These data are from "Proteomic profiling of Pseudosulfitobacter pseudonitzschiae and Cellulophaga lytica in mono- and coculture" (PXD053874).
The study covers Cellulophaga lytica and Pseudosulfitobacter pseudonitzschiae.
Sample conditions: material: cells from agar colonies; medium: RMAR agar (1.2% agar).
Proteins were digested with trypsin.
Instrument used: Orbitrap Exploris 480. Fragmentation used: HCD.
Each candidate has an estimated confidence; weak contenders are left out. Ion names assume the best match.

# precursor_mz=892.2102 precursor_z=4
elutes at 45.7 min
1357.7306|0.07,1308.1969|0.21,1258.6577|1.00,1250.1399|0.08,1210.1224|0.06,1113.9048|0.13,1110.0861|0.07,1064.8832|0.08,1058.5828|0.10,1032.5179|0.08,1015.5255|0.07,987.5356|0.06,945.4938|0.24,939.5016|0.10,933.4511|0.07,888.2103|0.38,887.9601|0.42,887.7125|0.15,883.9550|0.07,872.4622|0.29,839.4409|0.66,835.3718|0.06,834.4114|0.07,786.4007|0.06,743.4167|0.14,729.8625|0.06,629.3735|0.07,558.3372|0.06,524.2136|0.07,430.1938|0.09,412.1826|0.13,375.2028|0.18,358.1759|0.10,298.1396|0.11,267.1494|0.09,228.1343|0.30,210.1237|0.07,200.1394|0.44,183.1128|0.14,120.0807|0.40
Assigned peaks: 558.3372 -> y5 | 629.3735 -> y6 +A | 743.4167 -> y7 +N | 945.4938 -> y9 +AM | 1058.5828 -> y10 +I | 987.5356 -> y19++ | 1110.0861 -> y21++ +NM | 1210.1224 -> y23++ +AE | 1258.6577 -> y24++ +P | 839.4409 -> y24+++ | 1308.1969 -> y25++ +V | 872.4622 -> y25+++ | 1357.7306 -> y26++ +V | 1015.5255 -> y29+++ +NDT | 228.1343 -> b2 +QV | 375.2028 -> b3 +F | 1250.1399 -> y24-NH3++ | 210.1237 -> b2-H2O | 358.1759 -> b3-NH3 | 835.3718 -> b7-NH3 | 933.4511 -> b8-H2O | 1032.5179 -> b9-H2O | 200.1394 -> a2 | 887.7125 -> precursor-H2O++++ | 887.9601 -> precursor-NH3++++ | 298.1396 -> int(PAE) | 412.1826 -> int(PAEN) | 430.1938 -> int(NDTV) | 524.2136 -> int(FFND) | 120.0807 -> imm. F | 888.2103 -> precursor-NH3++++ isotope
Putative peptide: QVFFNDTVVPAENMLAGRGEGFKIAMNALNVGR, probable, 90%
Theoretical neutral mass: 3564.7970 Da; Share of listed intensity explained: 88%; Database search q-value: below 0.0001; Protein: Butyryl-CoA dehydrogenase (Celly_2543, F0RIL6); Organism: Cellulophaga lytica; Observed mass: 3564.812 Da